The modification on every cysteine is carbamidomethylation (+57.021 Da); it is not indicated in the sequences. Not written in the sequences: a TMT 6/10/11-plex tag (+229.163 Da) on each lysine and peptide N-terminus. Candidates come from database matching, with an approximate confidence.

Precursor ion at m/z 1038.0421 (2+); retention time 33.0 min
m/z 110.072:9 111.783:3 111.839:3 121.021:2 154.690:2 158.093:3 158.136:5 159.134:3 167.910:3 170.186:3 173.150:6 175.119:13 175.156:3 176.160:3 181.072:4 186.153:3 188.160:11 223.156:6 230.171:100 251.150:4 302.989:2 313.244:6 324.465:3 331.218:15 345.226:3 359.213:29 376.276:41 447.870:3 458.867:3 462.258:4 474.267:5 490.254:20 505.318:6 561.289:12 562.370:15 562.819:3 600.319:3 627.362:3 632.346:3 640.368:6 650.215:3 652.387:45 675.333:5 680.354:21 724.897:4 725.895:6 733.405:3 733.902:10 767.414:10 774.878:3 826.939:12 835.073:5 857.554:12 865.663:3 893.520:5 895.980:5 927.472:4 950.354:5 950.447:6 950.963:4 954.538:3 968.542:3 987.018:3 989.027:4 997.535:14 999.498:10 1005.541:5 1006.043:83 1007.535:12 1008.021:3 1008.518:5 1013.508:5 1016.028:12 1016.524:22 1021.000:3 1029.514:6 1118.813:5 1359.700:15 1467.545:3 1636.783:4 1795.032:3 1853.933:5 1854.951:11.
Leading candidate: EMANM[Oxidation]KEDFEK (99%)
Modifications: oxidation on M5
Elemental formula: C81[13C]12H150N17[15N]3O28S2
Calculated mass: 2074.0683 Da
Intensity explained: 50%
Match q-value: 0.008
From protein: Myosin-4 (Myh4, Q5SX39)
Organism: Mus musculus
Order not fixed by the main ion series: K6-E7
Interpreted peaks:
376.28: y1
505.32: y2
652.39: y3
767.41: y4
627.36: y6²⁺
359.21: b1
490.25: b2
561.29: b3
675.33: b4
1359.70: b8-CH4SO
331.22: a1
462.26: a2
1006.04: parent-CH4SO²⁺
230.17: tag ion

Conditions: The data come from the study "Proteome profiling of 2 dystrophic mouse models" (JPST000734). Sampled organism(s): Mus musculus. Experimental condition: strain: C57BL/6 background; material: tibialis anterior muscle; health: mixed: healthy and Duchenne muscular dystrophy models; time: 16 weeks of age; multiplexed genotypes: wild type, mdx, mdx52 (3 mice each); fraction: IEF fraction 47. Proteolysis was carried out with trypsin. Precursors were fragmented using HCD; instrument: Q Exactive.